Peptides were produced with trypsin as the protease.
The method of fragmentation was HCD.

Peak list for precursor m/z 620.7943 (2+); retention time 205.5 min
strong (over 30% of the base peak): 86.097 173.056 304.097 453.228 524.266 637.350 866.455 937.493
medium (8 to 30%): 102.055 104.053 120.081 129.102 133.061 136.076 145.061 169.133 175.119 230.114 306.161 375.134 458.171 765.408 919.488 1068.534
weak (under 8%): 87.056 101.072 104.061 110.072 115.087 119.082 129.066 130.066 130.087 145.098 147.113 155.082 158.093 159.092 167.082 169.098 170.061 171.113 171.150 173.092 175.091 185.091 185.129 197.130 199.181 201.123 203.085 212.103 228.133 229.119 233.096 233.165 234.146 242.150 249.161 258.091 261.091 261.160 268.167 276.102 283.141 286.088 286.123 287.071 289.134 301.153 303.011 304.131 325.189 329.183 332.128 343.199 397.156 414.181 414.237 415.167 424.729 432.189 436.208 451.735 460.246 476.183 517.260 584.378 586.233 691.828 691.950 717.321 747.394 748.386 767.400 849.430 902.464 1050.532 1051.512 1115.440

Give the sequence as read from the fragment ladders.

The precursor at m/z 620.7943, charge 2+, has a neutral mass of 1239.574 Da.

y series, reading in from the C-terminus, initial value water plus a proton (19.018):
y1 175.119: +156.101 = R
y2 306.161: +131.042 = M
y3 453.228: +147.067 = F
y4 524.266: +71.038 = A
y5 637.350: +113.084 = L/I
y6 765.408: +128.058 = Q
y7 866.455: +101.047 = T
y8 937.493: +71.038 = A
y9 1068.534: +131.041 = M
From the last y ion to the whole peptide (MH+): 172.05 = possibly D + G (order not shown)

Reading the b ions from the N-terminus, with a proton (1.007) as the start:
b 173.056: +172.049 = possibly D + G (order not shown)
b 304.097: +131.041 = M
b 375.134: +71.037 = A
b 476.183: +101.049 = T
b 717.321: +241.138 = possibly L/I + Q (order not shown)

That gives [172.049]MATQLAFMR; these steps do not settle the rest. L = Leu or Ile.

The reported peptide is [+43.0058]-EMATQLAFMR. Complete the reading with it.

[+43.0058]-E weighs 172.048, for the gap of 172.049.
Peptide mass: 1239.574 Da (calculated).

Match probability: 99%
Identified fragments: 86.097 imm(L/I), 101.072 imm(Q), 102.055 imm(E), 104.053 imm(M), 120.081 imm(F), 145.061 a(1), 145.098 internal-AT-CO, 155.082 internal-AT-H2O, 158.093 y(1)-NH3, 173.056 b(1), 173.092 internal-AT, 175.091 internal-MA-CO, 175.119 y(1), 185.129 internal-LA, 203.085 internal-MA, 212.103 internal-TQ-H2O, 230.114 internal-TQ, 242.150 internal-QL, 276.102 a(2), 283.141 internal-ATQ-H2O, 286.088 b(2)-H2O, 286.123 internal-MAT-H2O, 289.134 y(2)-NH3, 301.153 internal-ATQ, 304.097 b(2), 304.131 internal-MAT, 306.161 y(2), 325.189 internal-TQL-H2O, 343.199 internal-TQL, 375.134 b(3), 414.237 internal-ATQL, 424.729 y(7)-H2O++, 432.189 internal-MATQ, 453.228 y(3), 458.171 b(4)-H2O, 460.246 y(8)-H2O++, 476.183 b(4), 524.266 y(4), 586.233 b(5)-H2O, 637.350 y(5), 717.321 b(6), 748.386 y(6)-NH3, 765.408 y(6), 849.430 y(7)-NH3, 866.455 y(7), 919.488 y(8)-H2O, 937.493 y(8), 1050.532 y(9)-H2O, 1051.512 y(9)-NH3, 1068.534 y(9)